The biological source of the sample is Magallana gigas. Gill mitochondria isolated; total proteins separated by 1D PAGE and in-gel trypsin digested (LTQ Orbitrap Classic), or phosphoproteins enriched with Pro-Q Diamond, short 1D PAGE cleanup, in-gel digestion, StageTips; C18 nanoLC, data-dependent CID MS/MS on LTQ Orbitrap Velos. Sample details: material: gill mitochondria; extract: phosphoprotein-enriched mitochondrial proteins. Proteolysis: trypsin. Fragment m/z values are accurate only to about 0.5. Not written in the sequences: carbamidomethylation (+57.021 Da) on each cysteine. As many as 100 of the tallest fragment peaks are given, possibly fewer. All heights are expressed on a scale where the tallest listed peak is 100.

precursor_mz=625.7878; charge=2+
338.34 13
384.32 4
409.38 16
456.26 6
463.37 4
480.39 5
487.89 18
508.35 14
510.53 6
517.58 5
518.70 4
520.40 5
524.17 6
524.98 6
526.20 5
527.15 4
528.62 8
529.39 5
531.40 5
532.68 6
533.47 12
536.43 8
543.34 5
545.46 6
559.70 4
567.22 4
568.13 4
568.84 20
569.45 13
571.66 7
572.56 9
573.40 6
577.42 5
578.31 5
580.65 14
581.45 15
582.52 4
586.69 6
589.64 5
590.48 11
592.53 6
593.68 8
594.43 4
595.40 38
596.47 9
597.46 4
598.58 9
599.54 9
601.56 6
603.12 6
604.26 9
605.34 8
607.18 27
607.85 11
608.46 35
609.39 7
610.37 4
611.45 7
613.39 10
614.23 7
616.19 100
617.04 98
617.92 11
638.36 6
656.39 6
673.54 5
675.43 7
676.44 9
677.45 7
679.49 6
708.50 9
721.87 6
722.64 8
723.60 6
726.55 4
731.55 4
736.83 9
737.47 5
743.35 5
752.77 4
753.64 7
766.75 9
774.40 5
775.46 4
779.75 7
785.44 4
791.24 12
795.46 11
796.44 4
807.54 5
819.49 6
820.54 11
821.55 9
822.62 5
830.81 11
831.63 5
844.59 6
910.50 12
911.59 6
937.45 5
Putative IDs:
* NPEDSISSM(+15.99)VR (0.99)
Mass error: +0.1 ppm
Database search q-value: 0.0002
Residues the ladder does not order: P2-E3, S8-R11
Annotation: 456.26 b4 | 508.35 y4 | 543.34 b5 | 568.84 y10^2+ | 578.31 y5-NH3 | 595.40 y5 | 596.47 y5 isotope | 638.36 b6-H2O | 656.39 b6 | 708.50 y6 | 743.35 b7 | 795.46 y7 | 796.44 y7 isotope | 910.50 y8 | 911.59 y8 isotope